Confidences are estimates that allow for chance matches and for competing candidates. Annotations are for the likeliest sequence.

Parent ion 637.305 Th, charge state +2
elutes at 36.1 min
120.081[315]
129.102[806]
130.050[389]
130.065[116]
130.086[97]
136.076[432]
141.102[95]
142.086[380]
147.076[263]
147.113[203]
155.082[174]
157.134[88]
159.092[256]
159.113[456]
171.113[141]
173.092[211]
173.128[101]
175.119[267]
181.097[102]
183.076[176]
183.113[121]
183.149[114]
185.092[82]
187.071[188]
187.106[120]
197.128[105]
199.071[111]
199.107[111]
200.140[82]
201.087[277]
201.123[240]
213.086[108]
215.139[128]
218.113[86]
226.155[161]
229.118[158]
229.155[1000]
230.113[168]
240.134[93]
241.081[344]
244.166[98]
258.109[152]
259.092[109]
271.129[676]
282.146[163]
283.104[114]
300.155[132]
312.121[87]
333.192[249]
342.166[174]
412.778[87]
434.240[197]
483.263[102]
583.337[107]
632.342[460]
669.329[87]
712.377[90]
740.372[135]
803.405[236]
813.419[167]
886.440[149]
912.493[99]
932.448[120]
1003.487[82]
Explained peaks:
y1	147.113
y2	333.192
y3	434.240
y5	632.342
y7	803.405
y8	932.448
y9	1003.487
b1	142.086
b2	271.129
b3	342.166
y1-H2O	129.102
y1-NH3	130.086
AEG internal	258.109
PTT-H2O internal	282.146
PTT internal	300.155
imm W	159.092
Proposed peptide: (ac)-VEAEGNPTTWK 0.99
Modifications: acetylation on the N-terminus | Molecular formula: C56H84N14O20 | Bonds covered: 8 of 10 | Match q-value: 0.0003 | Measured neutral mass: 1272.595 Da

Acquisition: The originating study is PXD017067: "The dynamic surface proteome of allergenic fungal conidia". The sample: organism: Alternaria alternata; material: resting conidia. Digestion protease: trypsin. These spectra were measured on Q Exactive.